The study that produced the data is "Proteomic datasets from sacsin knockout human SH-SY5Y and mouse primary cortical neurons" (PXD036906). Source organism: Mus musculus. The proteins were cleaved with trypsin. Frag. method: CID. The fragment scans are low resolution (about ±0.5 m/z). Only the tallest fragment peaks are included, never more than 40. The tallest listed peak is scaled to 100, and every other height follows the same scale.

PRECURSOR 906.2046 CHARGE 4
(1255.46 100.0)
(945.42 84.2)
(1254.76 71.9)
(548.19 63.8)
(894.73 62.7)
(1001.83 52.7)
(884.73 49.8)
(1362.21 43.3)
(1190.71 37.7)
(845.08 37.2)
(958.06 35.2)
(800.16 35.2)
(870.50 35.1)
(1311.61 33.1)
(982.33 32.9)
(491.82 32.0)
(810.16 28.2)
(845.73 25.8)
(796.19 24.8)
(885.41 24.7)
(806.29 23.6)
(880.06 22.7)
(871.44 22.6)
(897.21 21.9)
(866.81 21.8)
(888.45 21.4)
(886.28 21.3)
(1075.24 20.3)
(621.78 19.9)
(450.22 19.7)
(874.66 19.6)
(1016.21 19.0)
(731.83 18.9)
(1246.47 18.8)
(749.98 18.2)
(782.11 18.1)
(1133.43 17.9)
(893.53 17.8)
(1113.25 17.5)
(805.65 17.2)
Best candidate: [TMT6plex]-GVVESVVTIEDDFITVVQTTTDEGESGSHSVR
Confidence: probable, 90%
PTMs: a TMT 6/10/11-plex tag on the N-terminus
Molecular formula: C151[13C]4H250N39[15N]O59
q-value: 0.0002
Species: Mus musculus
Residues whose order the peaks leave open: G1-V7, D12-F13, T19-R32
Explained peaks: {"731.83": "y14²⁺", "796.19": "y15²⁺", "845.73": "y16²⁺", "894.73": "y17²⁺", "945.42": "y18²⁺", "1001.83": "y19²⁺", "1133.43": "y21²⁺", "1190.71": "y22²⁺", "1255.46": "y23²⁺", "1311.61": "y24²⁺", "1362.21": "y25²⁺", "958.06": "b16-H2O²⁺"}